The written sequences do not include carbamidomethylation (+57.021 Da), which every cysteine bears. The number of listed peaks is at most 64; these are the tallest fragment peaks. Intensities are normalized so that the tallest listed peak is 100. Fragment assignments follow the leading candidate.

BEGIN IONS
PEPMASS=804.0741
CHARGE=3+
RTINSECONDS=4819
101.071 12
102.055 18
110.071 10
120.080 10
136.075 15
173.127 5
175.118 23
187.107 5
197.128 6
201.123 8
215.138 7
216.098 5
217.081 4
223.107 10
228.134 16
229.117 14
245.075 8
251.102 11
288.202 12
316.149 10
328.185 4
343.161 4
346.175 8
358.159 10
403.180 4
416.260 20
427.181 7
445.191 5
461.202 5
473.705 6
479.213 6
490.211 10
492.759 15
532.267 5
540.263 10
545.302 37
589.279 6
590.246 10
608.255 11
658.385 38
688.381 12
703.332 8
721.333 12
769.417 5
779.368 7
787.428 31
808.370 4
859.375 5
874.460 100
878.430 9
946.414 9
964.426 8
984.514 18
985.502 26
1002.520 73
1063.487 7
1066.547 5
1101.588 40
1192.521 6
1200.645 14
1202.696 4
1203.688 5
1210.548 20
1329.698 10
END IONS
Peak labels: {"y1 +R": 175.12, "y2 +L": 288.20, "y3 +Q": 416.26, "y4 +E": 545.30, "y5 +I": 658.39, "y6 +E": 787.43, "y7 +S": 874.46, "y8 +Q": 1002.52, "y9 +V": 1101.59, "y10 +V": 1200.65, "y11 +E": 1329.70, "b2 +YS": 251.10, "b4 +ID": 479.21, "b5 +E": 608.26, "b6 +I": 721.33, "b7 +S": 808.37, "b11": 1210.55, "y6-18": 769.42, "y8-18": 984.51, "y8-18^2": 492.76, "b3-18": 346.18, "b4-18": 461.20, "b5-18": 590.25, "b6-18": 703.33, "b9-18": 964.43, "b10-18": 1063.49, "a2": 223.11, "internal SI-28": 173.13, "internal SV": 187.11, "internal SI": 201.12, "internal QS": 216.10, "internal SE": 217.08, "internal VQ": 228.13, "internal ID": 229.12, "internal DE": 245.08, "internal SID": 316.15, "internal VEV": 328.19, "internal IDE": 358.16, "internal SSVE": 403.18, "internal SIDE": 445.19, "immonium Q": 101.07, "immonium E": 102.06, "immonium Y": 136.08}
Best match: YSIDEISSSVEVVQSEIEQLR
Confidence: 99%
Modified residues: none; Calculated mass: 2409.1911 Da; Precursor error: +3.9 ppm; Bonds covered: 16 of 20; Neutral mass: 2409.200 Da; Stretches of unproven order: Y1-S2, I3-D4, S8-V10

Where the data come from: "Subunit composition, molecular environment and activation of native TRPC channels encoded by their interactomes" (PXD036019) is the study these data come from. Species listed for the study: Mus musculus and Rattus norvegicus. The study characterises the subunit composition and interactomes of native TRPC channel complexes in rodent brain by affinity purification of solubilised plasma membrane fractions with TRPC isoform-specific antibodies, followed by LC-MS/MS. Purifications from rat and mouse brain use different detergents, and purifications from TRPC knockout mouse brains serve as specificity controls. The sample: material: brain plasma membrane-enriched fraction; genotype: TRPC1 knockout; treatment: affinity purification with anti-TRPC1 antibodies (1A+1B); extract: solubilised in ComplexioLyte CL-91. Enzyme used for proteolysis: trypsin.